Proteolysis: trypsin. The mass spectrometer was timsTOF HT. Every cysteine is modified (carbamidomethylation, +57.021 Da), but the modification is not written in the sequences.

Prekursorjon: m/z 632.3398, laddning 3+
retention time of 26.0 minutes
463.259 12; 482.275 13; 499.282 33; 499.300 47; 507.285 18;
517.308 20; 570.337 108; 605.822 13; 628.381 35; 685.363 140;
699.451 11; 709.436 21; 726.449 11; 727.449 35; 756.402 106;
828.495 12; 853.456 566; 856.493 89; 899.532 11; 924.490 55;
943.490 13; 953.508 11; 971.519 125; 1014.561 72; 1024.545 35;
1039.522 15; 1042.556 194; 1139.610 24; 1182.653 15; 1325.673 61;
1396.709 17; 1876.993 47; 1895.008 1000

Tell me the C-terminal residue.
The residue is arginine (R).

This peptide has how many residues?
The peptide has 17 residues.

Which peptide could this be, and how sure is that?
IRTEKVEN[Deamidated]APADAPNIR 0.99

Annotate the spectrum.
| m/z | ion |
|---|---|
| 482.275 | b4-H2O+ |
| 499.300 | y4+ |
| 570.337 | y5+ |
| 605.822 | b11++ |
| 628.381 | b5+ |
| 685.363 | y6+ |
| 699.451 | a6+ |
| 709.436 | b6-H2O+ |
| 727.449 | b6+ |
| 756.402 | y7+ |
| 828.495 | a7+ |
| 853.456 | y8+ |
| 856.493 | b7+ |
| 924.490 | y9+ |
| 953.508 | b8-H2O+ |
| 971.519 | b8+ |
| 1014.561 | a9+ |
| 1024.545 | b9-H2O+ |
| 1039.522 | y10+ |
| 1042.556 | b9+ |
| 1139.610 | b10+ |
| 1325.673 | b12+ |
| 1396.709 | b13+ |
| 1895.008 | precursor+ |

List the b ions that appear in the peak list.
b5, b6, b7, b8, b9, b10, b11, b12 and b13.